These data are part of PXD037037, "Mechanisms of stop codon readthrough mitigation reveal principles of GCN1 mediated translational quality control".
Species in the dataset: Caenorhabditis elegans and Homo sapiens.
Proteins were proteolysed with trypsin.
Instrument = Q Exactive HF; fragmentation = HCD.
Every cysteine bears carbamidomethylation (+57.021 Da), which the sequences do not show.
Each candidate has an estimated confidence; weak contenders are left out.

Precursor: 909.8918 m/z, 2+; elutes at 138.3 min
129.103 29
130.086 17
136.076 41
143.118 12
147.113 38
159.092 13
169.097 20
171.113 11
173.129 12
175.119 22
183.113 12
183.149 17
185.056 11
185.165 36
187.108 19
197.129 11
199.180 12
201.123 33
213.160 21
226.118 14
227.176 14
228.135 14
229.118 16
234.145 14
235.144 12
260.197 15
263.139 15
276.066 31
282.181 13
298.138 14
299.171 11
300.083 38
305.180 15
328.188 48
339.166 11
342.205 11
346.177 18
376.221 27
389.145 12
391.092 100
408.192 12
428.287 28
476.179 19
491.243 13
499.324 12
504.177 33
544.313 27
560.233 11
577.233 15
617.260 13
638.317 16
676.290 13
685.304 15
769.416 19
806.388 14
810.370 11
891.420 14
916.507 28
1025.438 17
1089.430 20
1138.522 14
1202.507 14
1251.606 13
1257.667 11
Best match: DCDILLSMADNYM(ox)NK (confidence 95%)
Modified residues: oxidation on M13; Calculated monoisotopic mass: 1817.7634 Da; Error: +3.1 ppm; Share of listed intensity explained: 35%; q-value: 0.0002; Source protein: Beta-hexosaminidase A (hex-1, Q22492); Position in protein: 64-78; Protein's organism: Caenorhabditis elegans; Observed mass: 1817.769 Da; Order taken from the database: D1-C2, S7-D10, N11-Y12, M13-N14
Explained peaks:
391.09,b3
136.08,imm Y
147.11,y1
504.18,b4
276.07,b2
129.10,y1-H2O
1089.43,y9
476.18,a4
130.09,y1-NH3
1025.44,y9-CH4SO
685.30,y5
1138.52,y10-CH4SO
1202.51,y10
617.26,b5
1251.61,y11-CH4SO
408.19,y3
342.21,int DIL